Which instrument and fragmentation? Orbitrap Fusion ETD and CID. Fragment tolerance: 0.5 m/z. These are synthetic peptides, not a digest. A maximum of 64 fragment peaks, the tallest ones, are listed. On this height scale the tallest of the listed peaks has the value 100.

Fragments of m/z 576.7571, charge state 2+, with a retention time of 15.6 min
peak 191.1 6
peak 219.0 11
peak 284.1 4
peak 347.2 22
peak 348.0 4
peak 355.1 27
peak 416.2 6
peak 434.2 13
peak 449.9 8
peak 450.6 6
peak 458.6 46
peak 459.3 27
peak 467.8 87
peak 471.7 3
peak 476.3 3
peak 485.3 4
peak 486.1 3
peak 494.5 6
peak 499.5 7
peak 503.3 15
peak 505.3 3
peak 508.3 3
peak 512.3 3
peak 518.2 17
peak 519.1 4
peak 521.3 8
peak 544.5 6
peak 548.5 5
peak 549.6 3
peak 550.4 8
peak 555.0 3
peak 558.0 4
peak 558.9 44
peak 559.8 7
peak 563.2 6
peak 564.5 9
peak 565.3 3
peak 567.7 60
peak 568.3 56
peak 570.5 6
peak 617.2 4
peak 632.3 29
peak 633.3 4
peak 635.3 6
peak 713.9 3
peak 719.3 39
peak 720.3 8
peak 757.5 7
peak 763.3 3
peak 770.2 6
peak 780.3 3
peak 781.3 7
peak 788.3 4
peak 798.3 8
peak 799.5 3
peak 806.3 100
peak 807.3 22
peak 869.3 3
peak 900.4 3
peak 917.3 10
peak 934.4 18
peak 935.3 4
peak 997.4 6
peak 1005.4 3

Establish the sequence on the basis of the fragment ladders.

Precursor: m/z 576.7571; charge: 2+; neutral mass: 1151.500 Da.

Reading the y ions from the C-terminus, with water plus a proton (19.018) as the start:
y2 284.1: +265.1 = a gap (could be H + K/Q, in either order)
y3 355.1: +71.0 = A
y4 518.2: +163.1 = Y
y5 632.3: +114.1 = N
y6 719.3: +87.0 = S
y7 806.3: +87.0 = S
y8 934.4: +128.1 = K/Q
y9 1005.4: +71.0 = A
From the end of the y ladder to the whole peptide (MH+): 147.1 = F

b ladder, starting at 1.007 for a proton, read from the N-terminus:
b2 219.0: +218.0 = a gap (could be A + F, or A + M(+15.99), or M + S, in either order)
b3 347.2: +128.2 = K/Q
b4 434.2: +87.0 = S
b5 521.3: +87.1 = S
b6 635.3: +114.0 = N
b7 798.3: +163.0 = Y
b8 869.3: +71.0 = A
b9 997.4: +128.1 = K/Q
MH+ - H2O - last b ion: 137.1 = H

FAQSSNYAQH, calculated mass 1151.500 Da, is the peptide that was matched. Note that the steps do not separate K from Q.

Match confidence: near certain, 99%
Peak identities:
y7: 806.3
y8(2+): 467.8
parent-18(2+): 567.7
y8-18(2+): 458.6
y6: 719.3
y5: 632.3
y3: 355.1
y7 M+1: 807.3
b3: 347.2
y8: 934.4
y4: 518.2
y9(2+) or b5-18: 503.3
b4: 434.2
b2: 219.0
y8-17: 917.3
b7: 798.3
b5: 521.3
y6 M+1: 720.3
b7-17: 781.3
a2: 191.1
b9: 997.4
b6: 635.3
b4-18: 416.2
y5 M+1: 633.3
y8 M+1: 935.3
y2: 284.1
y4 M+1: 519.1
b6-18: 617.2
y7-18: 788.3
b8: 869.3
b7-18: 780.3
b7 M+1: 799.5
y9: 1005.4